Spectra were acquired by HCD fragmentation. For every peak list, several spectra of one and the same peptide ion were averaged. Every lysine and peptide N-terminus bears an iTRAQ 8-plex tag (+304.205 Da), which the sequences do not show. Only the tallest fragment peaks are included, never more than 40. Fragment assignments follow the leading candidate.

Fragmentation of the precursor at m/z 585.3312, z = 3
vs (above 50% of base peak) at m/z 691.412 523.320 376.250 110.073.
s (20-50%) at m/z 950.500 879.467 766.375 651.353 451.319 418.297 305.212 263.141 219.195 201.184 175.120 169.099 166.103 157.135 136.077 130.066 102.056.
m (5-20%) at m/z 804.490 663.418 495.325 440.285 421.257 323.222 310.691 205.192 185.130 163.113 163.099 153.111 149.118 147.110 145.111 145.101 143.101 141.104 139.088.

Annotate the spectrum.
175.120 y1 +R
421.257 y3 +FV
651.353 y5 +TE
766.375 y6 +D
879.467 y7 +L
950.500 y8 +A
376.250 b1 +A
523.320 b2 +F
691.412 b4 +PA
804.490 b5 +I
495.325 a2
663.418 a4
141.104 internal PA-CO
157.135 internal AI-CO
169.099 internal PA
185.130 internal AI
102.056 immonium E
305.212 intact tag

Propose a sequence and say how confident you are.
AFPAIALDTEFVR [very strong, 99%]

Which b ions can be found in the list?
b1, b2, b4 and b5.

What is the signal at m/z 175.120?
m/z 175.120 represents y1, namely the last residue (R), charge 1+.

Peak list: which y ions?
y1, y3, y5, y6, y7 and y8.

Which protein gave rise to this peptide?
Ribonuclease D (rnd, P09155), residues 21 to 33.